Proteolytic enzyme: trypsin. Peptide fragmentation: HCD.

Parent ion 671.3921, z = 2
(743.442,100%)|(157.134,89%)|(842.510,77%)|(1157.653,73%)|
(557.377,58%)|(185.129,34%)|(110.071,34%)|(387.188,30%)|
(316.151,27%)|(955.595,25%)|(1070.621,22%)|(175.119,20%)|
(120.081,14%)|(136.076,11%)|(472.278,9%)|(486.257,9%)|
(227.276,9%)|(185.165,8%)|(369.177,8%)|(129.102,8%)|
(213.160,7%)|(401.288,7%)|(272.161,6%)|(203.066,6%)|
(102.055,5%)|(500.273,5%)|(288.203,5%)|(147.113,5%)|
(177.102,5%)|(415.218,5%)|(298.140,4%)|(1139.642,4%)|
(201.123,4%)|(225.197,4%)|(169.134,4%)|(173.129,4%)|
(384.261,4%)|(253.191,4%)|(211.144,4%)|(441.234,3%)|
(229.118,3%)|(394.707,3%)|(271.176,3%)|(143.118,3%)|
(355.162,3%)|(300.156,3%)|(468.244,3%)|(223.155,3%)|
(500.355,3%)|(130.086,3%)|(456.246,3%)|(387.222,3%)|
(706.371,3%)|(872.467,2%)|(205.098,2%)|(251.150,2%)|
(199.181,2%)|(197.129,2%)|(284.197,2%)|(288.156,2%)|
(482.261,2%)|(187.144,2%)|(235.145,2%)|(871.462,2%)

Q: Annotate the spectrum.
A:
* 175.119 = y1 +R
* 288.203 = y2 +I
* 401.288 = y3 +L
* 500.355 = y4 +V
* 557.377 = y5 +G
* 743.442 = y7 +AD
* 842.510 = y8 +V
* 955.595 = y9 +L
* 1070.621 = y10 +D
* 1157.653 = y11 +S
* 185.129 = b2 +AI
* 272.161 = b3 +S
* 387.188 = b4 +D
* 500.273 = b5 +L
* 271.176 = y2-NH3
* 384.261 = y3-NH3
* 1139.642 = y11-H2O
* 369.177 = b4-H2O
* 482.261 = b5-H2O
* 157.134 = a2
* 472.278 = a5
* 173.129 = int IS-CO
* 185.165 = int LV-CO
* 201.123 = int IS
* 203.066 = int SD
* 213.160 = int LV
* 229.118 = int DL
* 284.197 = int LVA
* 298.140 = int ISD-H2O
* 316.151 = int ISD
* 415.218 = int SDLV

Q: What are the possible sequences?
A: AISDLVADGVLIR (0.99)